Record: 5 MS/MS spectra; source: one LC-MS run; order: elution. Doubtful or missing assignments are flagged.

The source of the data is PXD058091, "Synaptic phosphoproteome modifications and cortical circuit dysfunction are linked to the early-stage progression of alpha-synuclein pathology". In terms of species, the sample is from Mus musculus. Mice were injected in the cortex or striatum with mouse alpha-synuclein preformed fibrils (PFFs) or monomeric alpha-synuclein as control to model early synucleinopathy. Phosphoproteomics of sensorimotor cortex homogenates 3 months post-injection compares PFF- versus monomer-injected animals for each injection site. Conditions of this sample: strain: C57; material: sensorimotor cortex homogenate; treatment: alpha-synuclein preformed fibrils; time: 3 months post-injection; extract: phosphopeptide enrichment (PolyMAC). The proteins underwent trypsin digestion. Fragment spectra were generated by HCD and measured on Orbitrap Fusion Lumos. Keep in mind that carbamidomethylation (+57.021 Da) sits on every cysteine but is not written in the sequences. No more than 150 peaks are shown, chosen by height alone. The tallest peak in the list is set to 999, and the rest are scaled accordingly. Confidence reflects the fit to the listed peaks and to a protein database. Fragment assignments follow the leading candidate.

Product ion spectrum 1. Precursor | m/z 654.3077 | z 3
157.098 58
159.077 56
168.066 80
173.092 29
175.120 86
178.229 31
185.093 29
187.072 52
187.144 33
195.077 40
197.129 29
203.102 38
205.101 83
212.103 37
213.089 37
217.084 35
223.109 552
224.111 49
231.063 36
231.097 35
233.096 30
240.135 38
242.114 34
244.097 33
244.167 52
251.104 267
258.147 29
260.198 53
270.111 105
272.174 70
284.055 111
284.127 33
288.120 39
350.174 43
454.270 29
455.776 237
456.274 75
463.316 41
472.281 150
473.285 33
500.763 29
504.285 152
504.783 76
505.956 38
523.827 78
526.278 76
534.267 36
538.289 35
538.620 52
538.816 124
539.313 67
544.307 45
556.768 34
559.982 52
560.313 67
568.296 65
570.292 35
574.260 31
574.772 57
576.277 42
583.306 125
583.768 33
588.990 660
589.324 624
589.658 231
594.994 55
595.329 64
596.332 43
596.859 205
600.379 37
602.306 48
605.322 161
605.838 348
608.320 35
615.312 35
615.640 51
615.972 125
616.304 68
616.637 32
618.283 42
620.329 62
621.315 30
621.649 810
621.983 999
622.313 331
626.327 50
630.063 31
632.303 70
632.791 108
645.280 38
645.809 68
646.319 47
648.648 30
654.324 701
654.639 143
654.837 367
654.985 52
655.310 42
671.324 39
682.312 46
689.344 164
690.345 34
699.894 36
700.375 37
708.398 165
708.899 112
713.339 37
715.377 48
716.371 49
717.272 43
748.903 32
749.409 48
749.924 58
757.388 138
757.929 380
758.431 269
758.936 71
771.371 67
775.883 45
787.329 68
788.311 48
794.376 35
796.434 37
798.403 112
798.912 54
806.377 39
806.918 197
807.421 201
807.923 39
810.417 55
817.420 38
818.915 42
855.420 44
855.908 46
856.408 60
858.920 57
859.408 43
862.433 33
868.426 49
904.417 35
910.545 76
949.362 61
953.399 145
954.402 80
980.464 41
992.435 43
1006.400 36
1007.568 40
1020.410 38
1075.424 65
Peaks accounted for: y4 = 472.281, y5 +K = 600.379, y8 +PNV = 910.545, y8(2+) = 455.776, y13(2+) = 806.377, y14(2+) +V = 855.908, b2 +SY = 251.104, b3 +V = 350.174, b5 +NR = 620.329, b6 +S(ph) = 787.329, y2-18 = 258.147, y4-18 = 454.270, y10-98(2+) = 538.816, y13-98(2+) = 757.388, y14-98(2+) = 806.918, b2-18 = 233.096, b5-18 = 602.306, b6-98 = 689.344, b8-98 = 953.399, b15-98(2+) = 858.920, a2 = 223.109, precursor-98(3+) = 621.649, a2 M+1 = 224.111, y8(2+) M+1 = 456.274, y4 M+1 = 473.285, y10-98(2+) M+1 = 539.313, precursor-98(3+) M+1 = 621.983, precursor-98(3+) M+2 = 622.313, b6-98 M+1 = 690.345, y14-98(2+) M+1 = 807.421, y14-98(2+) M+2 = 807.923, y14(2+) M+1 = 856.408, b8-98 M+1 = 954.402
Top hit: SYVNRS(ph)PS(ph)PNVKPVEK
Reliability: high
Next best: none found

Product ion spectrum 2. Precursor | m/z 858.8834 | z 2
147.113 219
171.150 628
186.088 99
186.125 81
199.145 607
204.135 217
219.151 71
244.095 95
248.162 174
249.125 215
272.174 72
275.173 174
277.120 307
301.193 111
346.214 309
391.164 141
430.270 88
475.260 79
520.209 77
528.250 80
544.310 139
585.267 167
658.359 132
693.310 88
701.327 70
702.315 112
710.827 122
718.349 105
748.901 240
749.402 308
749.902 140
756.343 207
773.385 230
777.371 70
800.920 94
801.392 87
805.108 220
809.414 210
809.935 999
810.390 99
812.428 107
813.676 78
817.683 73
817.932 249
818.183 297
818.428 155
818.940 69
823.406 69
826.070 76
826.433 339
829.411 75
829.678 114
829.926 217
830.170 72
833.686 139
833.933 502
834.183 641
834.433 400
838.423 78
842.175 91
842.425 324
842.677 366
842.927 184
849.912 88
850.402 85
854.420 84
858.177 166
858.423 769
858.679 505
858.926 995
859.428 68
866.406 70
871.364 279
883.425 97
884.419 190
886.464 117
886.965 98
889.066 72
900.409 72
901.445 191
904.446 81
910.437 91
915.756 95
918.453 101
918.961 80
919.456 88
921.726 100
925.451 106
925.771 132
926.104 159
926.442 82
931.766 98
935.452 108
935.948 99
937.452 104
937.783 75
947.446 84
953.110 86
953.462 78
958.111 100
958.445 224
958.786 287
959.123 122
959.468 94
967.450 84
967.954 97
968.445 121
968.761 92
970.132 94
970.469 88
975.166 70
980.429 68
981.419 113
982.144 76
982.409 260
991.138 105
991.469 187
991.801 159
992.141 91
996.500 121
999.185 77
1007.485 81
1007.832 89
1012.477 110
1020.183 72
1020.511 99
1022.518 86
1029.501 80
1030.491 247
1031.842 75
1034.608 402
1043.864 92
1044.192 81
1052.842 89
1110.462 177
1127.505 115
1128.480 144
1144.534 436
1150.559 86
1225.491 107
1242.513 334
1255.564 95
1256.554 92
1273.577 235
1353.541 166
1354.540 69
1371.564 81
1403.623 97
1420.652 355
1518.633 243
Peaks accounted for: y1 +K = 147.113, y2 +T = 248.162, y4 +S(ph)L = 528.250, y6 +NN = 756.343, y7 +D = 871.364, y9 +EQ = 1128.480, y10 +N = 1242.513, y11 +E = 1371.564, y12 +F = 1518.633, b2 +VV = 199.145, b3 +F = 346.214, b4 +E = 475.260, b6 +NE = 718.349, y4-98 = 430.270, y5-98 = 544.310, y6-98 = 658.359, y7-98 = 773.385, y8-98 = 901.445, y8-18 = 981.419, y8-17 = 982.409, y9-98 = 1030.491, y9-18 = 1110.462, y10-98 = 1144.534, y10-17 = 1225.491, y11-98 = 1273.577, y11-18 = 1353.541, y12-98 = 1420.652, y12-98(2+) = 710.827, b6-17 = 701.327, a2 = 171.150, FEN internal = 391.164, FENE internal = 520.209, y11-18 M+1 = 1354.540
Top hit: VVFENEQDNNS(ph)LTK
Reliability: fairly high
Next best: VVFENEQDNNSLT(ph)K, very low
These differ only in where the modification sits.

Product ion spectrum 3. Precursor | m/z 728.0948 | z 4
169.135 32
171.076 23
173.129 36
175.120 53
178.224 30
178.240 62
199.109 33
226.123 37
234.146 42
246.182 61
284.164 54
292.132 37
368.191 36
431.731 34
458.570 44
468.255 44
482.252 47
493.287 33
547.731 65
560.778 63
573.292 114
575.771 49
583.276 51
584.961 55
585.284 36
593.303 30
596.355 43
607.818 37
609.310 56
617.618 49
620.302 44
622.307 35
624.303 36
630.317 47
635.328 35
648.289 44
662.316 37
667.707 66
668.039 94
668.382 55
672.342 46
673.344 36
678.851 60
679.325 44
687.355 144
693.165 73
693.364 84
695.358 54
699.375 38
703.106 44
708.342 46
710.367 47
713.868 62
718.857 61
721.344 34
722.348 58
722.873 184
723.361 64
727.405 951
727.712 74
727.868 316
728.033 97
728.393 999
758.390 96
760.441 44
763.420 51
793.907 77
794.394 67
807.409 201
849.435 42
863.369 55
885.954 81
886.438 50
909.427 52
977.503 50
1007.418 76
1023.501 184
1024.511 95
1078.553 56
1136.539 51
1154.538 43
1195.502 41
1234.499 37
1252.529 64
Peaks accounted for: y2 +SK = 234.146, y4 +SF = 468.255, y5 +D = 583.276, y7 +S(ph)L = 863.369, y9 +GS = 1007.418, y10(2+) +S = 547.731, y11 +T = 1195.502, y12 +G = 1252.529, b7 = 763.420, b9 +ME = 1023.501, b10(2+) +P = 560.778, b11(2+) +P = 609.310, b13(2+) +VG = 687.355, b14(2+) +A = 722.873, b15(2+) +A = 758.390, b16(2+) +A = 793.907, y6-17 = 679.325, y9-98 = 909.427, y12-98 = 1154.538, y12-18 = 1234.499, b2-18 = 171.076, b3-18 = 284.164, b13-17(2+) = 678.851, b14-18(2+) = 713.868, b18-17(2+) = 849.435, b9 M+1 = 1024.511
Top hit: TSLPQHVMEPPVGAAAAGTSGSS(ph)LDSFSK
Reliability: medium
Next best: TSLPQHVMEPPVGAAAAGTSGS(ph)SLDSFSK, very low
These differ only in where the modification sits.

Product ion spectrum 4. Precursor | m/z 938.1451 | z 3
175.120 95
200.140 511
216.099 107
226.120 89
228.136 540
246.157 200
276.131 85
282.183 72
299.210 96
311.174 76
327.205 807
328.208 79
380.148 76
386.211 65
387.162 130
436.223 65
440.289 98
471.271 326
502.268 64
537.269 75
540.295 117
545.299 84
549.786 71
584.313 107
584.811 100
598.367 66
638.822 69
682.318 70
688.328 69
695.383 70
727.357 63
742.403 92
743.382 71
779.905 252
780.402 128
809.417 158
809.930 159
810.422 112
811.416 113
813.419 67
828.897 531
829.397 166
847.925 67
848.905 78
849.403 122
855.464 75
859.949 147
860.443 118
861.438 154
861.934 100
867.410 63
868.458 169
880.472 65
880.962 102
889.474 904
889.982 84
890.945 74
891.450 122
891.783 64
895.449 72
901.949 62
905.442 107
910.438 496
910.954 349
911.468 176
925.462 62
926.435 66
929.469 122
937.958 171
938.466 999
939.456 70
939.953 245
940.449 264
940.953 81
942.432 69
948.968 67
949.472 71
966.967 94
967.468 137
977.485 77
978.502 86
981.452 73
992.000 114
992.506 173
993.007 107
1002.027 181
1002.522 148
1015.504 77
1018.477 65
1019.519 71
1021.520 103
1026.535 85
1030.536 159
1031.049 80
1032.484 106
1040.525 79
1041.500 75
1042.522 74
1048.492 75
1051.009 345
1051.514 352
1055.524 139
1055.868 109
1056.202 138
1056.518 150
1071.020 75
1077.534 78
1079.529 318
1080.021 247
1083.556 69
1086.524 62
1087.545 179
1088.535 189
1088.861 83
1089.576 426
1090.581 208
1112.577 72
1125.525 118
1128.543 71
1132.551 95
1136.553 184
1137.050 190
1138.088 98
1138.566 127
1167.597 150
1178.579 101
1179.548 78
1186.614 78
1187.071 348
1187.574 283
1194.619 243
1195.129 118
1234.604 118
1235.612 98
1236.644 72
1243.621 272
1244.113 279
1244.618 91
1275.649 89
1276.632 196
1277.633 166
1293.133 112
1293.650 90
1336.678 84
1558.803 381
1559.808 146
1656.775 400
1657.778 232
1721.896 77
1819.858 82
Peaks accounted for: y1 +R = 175.120, y2 +A = 246.157, y4 +PQ = 471.271, y8 = 981.452, y9 +F = 1128.543, y15 = 1656.775, y15(2+) = 828.897, y16 +Y = 1819.858, y16(2+) = 910.438, y17(2+) +L = 966.967, y19(2+) +PA = 1051.009, y20(2+) +G = 1079.529, y21(2+) +N = 1136.553, y22(2+) +T = 1187.071, y23(2+) +L = 1243.621, y24(2+) +V = 1293.133, b2 +NL = 228.136, b3 +V = 327.205, b4 +L = 440.289, y5-98 = 540.295, y9-98 = 1030.536, y15-98 = 1558.803, y15-98(2+) = 779.905, y16-98 = 1721.896, y16-98(2+) = 861.438, y19-98(2+) = 1002.027, y20-17(2+) = 1071.020, y21-98(2+) = 1087.545, y22-98(2+) = 1138.088, y22-17(2+) = 1178.579, y23-98(2+) = 1194.619, y23-18(2+) = 1234.604, b7-17 = 695.383, a2 = 200.140, a3 = 299.210, TN internal = 216.099, PQ internal = 226.120, PAL internal = 282.183, b3 M+1 = 328.208, y15-98(2+) M+1 = 780.402, y15(2+) M+1 = 829.397, y16-98(2+) M+1 = 861.934, y17(2+) M+1 = 967.468, y19-98(2+) M+1 = 1002.522, y19(2+) M+1 = 1051.514, y20(2+) M+1 = 1080.021, y21(2+) M+1 = 1137.050, y22(2+) M+1 = 1187.574, y23-98(2+) M+1 = 1195.129, y23(2+) M+1 = 1244.113, y23(2+) M+2 = 1244.618, y15-98 M+1 = 1559.808, y15 M+1 = 1657.778
Top hit: NLVLTNGPALYPAATTSFSQKS(ph)PQAR
Reliability: fairly high
Next best: none found

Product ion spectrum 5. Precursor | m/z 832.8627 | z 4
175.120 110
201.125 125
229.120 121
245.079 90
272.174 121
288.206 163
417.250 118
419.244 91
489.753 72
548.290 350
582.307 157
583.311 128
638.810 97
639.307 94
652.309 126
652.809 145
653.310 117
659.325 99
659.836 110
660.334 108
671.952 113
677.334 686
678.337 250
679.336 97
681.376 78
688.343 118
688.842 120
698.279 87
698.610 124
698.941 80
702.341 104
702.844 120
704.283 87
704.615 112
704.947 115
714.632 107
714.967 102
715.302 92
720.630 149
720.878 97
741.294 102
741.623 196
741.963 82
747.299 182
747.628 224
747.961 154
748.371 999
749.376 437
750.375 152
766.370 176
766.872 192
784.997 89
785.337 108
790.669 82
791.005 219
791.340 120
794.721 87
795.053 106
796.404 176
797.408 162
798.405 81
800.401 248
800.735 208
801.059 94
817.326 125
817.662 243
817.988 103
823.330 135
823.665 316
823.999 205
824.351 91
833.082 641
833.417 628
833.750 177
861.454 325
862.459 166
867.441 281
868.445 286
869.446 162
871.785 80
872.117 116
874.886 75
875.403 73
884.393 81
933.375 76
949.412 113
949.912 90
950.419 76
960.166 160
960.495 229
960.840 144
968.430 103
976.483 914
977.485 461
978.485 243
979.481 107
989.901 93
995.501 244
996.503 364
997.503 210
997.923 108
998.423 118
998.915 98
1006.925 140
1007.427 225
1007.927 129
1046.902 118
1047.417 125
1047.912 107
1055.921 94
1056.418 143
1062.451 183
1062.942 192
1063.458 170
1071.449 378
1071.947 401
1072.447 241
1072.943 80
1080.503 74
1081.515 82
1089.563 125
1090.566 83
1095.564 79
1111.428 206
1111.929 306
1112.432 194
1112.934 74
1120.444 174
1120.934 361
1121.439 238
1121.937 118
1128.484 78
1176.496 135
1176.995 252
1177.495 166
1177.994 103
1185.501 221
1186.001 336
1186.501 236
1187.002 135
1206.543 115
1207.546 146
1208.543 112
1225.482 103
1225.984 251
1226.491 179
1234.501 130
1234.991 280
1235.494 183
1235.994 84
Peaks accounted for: y1 +R = 175.120, y2 +L = 288.206, y3 +E = 417.250, y4 +M = 548.290, y5 +E = 677.334, y6 +A = 748.371, y7 +L = 861.454, y8 +D = 976.483, y9 +I = 1089.563, b19(2+) = 1055.921, b19(3+) = 704.283, b20(2+) +E = 1120.444, b20(3+) = 747.299, b21(3+) +I = 784.997, b22(2+) +D = 1234.501, b22(3+) = 823.330, y5-18 = 659.325, b18-98(2+) = 949.412, b19-98(2+) = 1006.925, b19-18(2+) = 1046.902, b20-98(2+) = 1071.449, b20-18(2+) = 1111.428, b20-17(2+) = 1111.929, b22-98(2+) = 1185.501, b22-18(2+) = 1225.482, b22-17(2+) = 1225.984, IS internal = 201.125, DI internal = 229.120, ED internal = 245.079, y5 M+1 = 678.337, y5 M+2 = 679.336, b19(3+) M+1 = 704.615, b19(3+) M+2 = 704.947, b20(3+) M+1 = 747.628, b20(3+) M+2 = 747.961, y6 M+1 = 749.376, y6 M+2 = 750.375, b21(3+) M+1 = 785.337, b22(3+) M+1 = 823.665, b22(3+) M+2 = 823.999, y7 M+1 = 862.459, b18-98(2+) M+1 = 949.912, b18-98(2+) M+2 = 950.419, y8 M+1 = 977.485, y8 M+2 = 978.485, y8 M+3 = 979.481, b19-98(2+) M+1 = 1007.427, b19-98(2+) M+2 = 1007.927, b19(2+) M+1 = 1056.418, b20-98(2+) M+1 = 1071.947, b20-98(2+) M+2 = 1072.447, b20-98(2+) M+3 = 1072.943, y9 M+1 = 1090.566, b20-17(2+) M+1 = 1112.432, b20-17(2+) M+2 = 1112.934, b22-98(2+) M+1 = 1186.001, b22-98(2+) M+2 = 1186.501, b22-98(2+) M+3 = 1187.002, b22-17(2+) M+1 = 1226.491
Top hit: EAGHGS(ph)DKEDISRDTEGMDEIDLAEMELR
Reliability: medium
Next best: EAGHGSDKEDIS(ph)RDTEGMDEIDLAEMELR, very low; EAGHGSDKEDISRDT(ph)EGMDEIDLAEMELR, very low
These differ only in where the modification sits.